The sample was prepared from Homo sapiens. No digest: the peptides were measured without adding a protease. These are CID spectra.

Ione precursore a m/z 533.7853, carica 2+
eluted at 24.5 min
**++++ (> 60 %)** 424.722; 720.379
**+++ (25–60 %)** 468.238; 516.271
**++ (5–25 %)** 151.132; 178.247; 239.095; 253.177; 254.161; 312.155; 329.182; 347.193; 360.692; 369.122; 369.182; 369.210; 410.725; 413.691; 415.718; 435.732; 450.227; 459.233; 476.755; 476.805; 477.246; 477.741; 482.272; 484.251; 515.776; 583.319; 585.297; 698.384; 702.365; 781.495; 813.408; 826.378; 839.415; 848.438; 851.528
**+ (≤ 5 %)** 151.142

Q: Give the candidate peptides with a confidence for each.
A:
#1 RPDITHQSL	99%

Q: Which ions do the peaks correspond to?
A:
ion	m/z
b2+	254.161
y3-H2O+	329.182
y3+	347.193
b6++	360.692
b7-H2O++	415.718
b7++	424.722
b8-H2O++	459.233
b8++	468.238
b4+	482.272
y4+	484.251
b5+	583.319
y5+	585.297
y6+	698.384
b6-H2O+	702.365
b6+	720.379
y7+	813.408
b7+	848.438

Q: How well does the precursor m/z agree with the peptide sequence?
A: The error is -0.6 ppm relative to the theoretical m/z of 533.7856.

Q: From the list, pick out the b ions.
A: b2, b4, b5, b6, b7 and b8.